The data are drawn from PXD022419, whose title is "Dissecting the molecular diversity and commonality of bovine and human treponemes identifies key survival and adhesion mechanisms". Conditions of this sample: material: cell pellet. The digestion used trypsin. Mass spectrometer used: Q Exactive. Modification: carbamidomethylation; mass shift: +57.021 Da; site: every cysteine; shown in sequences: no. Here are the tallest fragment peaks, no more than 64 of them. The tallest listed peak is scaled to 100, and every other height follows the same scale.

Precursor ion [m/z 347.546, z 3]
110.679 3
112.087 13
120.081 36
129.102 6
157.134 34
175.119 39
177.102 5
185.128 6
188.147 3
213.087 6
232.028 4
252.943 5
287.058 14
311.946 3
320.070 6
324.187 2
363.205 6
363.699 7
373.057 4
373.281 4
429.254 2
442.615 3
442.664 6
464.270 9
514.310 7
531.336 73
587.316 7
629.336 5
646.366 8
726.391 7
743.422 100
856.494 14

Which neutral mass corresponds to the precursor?
The neutral mass is 1039.616 Da, from (m/z − 1.00728) × 3.

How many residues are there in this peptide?
The peptide has 9 residues.

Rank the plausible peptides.
IALPDSLRR
Estimated probability: 0.99

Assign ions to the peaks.
112.087	imm. R-17
157.134	a2
175.119	y1
185.128	b2
213.087	int PD
363.205	y6-18^2+
363.699	y6-17^2+
464.270	y8^2+
514.310	y4-17
531.336	y4
629.336	y5-17
646.366	y5
726.391	y6-17
743.422	y6
856.494	y7

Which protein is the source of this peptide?
VWFA domain-containing protein (HMPREF9195_01818, A0AA87NQQ6, Treponema medium), residues 427 to 435.